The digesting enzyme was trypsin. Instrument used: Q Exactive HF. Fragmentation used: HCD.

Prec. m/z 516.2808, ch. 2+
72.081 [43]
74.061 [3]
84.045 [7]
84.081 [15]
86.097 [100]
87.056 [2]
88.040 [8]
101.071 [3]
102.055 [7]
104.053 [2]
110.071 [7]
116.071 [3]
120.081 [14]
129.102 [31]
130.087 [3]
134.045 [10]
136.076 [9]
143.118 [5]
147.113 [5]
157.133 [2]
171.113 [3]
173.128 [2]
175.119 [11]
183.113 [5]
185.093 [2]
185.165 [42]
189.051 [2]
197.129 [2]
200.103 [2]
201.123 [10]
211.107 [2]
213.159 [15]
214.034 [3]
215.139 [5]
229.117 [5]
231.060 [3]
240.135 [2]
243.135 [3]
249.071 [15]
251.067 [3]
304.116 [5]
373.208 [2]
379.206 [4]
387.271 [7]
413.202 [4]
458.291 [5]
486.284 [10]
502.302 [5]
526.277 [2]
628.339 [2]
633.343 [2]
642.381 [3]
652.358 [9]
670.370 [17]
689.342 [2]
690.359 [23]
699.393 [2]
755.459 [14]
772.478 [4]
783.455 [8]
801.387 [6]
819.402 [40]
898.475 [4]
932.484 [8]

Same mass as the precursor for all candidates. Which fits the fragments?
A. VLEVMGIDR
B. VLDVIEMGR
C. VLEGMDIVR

Answer: C

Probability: 99%
Annotation:
72.081 imm(V)
84.045 imm(E-H2O)
86.097 imm(L/I)
88.040 imm(D)
102.055 imm(E)
104.053 imm(M)
175.119 y1+
185.165 a2+
201.123 internal DI-CO
213.159 b2+
215.139 internal LE-CO
229.117 internal DI
243.135 internal LE
387.271 y3+
502.302 y4+
633.343 y5+
690.359 y6+
801.387 y7-H2O+
819.402 y7+
932.484 y8+